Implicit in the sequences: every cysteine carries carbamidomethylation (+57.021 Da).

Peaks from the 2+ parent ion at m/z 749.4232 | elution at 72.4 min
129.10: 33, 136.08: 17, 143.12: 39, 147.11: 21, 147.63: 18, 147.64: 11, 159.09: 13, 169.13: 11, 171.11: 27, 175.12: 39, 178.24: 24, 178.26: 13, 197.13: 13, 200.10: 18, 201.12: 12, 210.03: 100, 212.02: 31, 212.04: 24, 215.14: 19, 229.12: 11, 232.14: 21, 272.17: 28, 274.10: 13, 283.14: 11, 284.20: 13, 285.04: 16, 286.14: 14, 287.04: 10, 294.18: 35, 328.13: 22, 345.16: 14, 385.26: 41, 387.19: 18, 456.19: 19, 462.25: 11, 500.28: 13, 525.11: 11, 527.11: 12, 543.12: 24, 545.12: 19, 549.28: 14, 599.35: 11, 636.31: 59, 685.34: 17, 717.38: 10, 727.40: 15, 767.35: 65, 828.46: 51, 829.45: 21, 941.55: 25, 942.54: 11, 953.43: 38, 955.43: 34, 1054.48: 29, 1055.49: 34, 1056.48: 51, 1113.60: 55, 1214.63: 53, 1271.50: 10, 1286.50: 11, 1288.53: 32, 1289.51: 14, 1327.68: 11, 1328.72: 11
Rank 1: AVITGDITQVDLPR
Conf.: 90%
Mods: none
Chemical formula: C65H112N18O22
Monoisotopic mass: 1496.8199 Da
Precursor error: +8.0 ppm
Explained intensity: 30%
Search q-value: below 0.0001
Stretches of unproven order: A1-V2, T4-D6
Peak assignments: 143.12 = a2, 171.11 = b2, 175.12 = y1, 272.17 = y2, 274.10 = internal-TGD, 284.20 = b3, 286.14 = internal-GDI, 385.26 = y3, 387.19 = internal-ITGD, 500.28 = y4, 599.35 = y5, 727.40 = y6, 828.46 = y7, 941.55 = y8, 1113.60 = b11, 1214.63 = y11

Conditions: organism=Moorella thermoacetica ATCC 39073. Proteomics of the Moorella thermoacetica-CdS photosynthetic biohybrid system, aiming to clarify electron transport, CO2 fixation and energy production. Sample conditions: strain: ATCC 39073. The digesting enzyme was trypsin. These are HCD spectra acquired on Orbitrap Fusion Lumos.